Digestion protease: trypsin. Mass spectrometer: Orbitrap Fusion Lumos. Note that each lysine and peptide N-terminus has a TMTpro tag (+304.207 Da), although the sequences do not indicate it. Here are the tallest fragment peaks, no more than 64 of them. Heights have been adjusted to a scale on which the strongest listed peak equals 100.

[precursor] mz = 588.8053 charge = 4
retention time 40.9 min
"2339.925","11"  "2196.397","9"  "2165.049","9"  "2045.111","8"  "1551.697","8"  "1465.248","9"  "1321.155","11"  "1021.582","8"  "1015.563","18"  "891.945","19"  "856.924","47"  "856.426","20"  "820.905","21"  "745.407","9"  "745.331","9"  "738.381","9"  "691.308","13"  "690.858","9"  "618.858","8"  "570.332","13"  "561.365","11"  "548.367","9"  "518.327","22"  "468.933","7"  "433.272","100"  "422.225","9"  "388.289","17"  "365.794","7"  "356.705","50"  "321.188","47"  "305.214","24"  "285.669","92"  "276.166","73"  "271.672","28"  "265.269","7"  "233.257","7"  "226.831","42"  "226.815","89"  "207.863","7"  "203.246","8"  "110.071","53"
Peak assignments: 276.166 y2 +TR | 691.308 y5 +WND | 690.858 y8^2+ +KEQ | 820.905 y10^2+ +ME | 856.426 y11^2+ +A | 891.945 y12^2+ +A | 433.272 b1 +Q | 570.332 b2 +H | 285.669 b2^2+ | 321.188 b3^2+ +A | 356.705 b4^2+ +A | 422.225 b5^2+ +M | 468.933 b7^3+ +EK | 110.071 imm. H | 305.214 whole tag
Proposed peptide: QHAAMEKEQWNDTR
Conf.: near certain
Alternatives: nothing close
Chemical formula: C88[13C]14H160N26[15N]4O31S
Monoisotopic mass: 2351.1938 Da
Neutral mass: 2351.192 Da
Residues whose order the peaks leave open: E8-Q9, W10-D12, T13-R14